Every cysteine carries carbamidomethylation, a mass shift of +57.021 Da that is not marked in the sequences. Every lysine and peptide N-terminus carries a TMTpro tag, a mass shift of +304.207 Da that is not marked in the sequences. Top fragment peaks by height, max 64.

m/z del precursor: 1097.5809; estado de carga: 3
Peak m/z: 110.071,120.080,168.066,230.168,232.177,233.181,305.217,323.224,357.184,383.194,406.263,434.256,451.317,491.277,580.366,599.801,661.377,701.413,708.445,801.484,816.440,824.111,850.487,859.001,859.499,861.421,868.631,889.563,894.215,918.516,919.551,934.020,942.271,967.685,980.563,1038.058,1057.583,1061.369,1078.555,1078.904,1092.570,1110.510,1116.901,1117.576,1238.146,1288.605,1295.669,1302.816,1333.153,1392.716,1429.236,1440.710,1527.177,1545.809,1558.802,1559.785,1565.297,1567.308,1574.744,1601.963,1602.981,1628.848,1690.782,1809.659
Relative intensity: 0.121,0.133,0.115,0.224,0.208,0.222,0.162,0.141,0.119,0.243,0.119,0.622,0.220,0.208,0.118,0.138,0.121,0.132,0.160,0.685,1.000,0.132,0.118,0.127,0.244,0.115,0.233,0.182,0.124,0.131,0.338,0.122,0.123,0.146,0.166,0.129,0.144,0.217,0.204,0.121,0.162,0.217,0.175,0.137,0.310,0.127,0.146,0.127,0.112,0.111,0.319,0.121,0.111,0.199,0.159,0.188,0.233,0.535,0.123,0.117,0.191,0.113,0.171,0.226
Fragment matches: internal GPID = 383.194, a_1 = 406.263, b_1 = 434.256, y_1 = 451.317, b_2 = 491.277, y_2 = 580.366, b_4 = 701.413, y_10^2 = 708.445, y_11^2 = 801.484, b_5 = 816.440, y_12-NH3^2 = 850.487, y_12^2 = 859.001, y_12^2 13C = 859.499, y_5 = 889.563, b_8 = 1057.583, y_16^2 = 1117.576, y_19^2 = 1238.146, y_20^2 = 1295.669, y_9 = 1302.816, y_23^2 = 1429.236, b_12 = 1574.744, y_11 = 1601.963
Likeliest peptide: EGPIDLGACNQDDWISAVRPVIEK
Confidence in the match: 99%
PTMs: only the fixed ones; Molecular formula: C132[13C]14H234N34[15N]4O45S; Error: -1.6 ppm; Intensity explained: 44%; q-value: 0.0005; Protein: Ubiquitin carboxyl-terminal hydrolase isozyme L5 (UCHL5, Q9Y5K5); Residues: 183-206; Species: Homo sapiens; Precursor neutral mass: 3289.721 Da

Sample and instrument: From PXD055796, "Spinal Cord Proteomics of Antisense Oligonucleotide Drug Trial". Origin (species): Homo sapiens. Recorded for this sample: run type: fraction series; material: spinal cord tissue; extract: high-pH reversed-phase peptide fraction; fraction: 86. Cleaved with trypsin. MS/MS on Orbitrap Astral, fragmentation by HCD.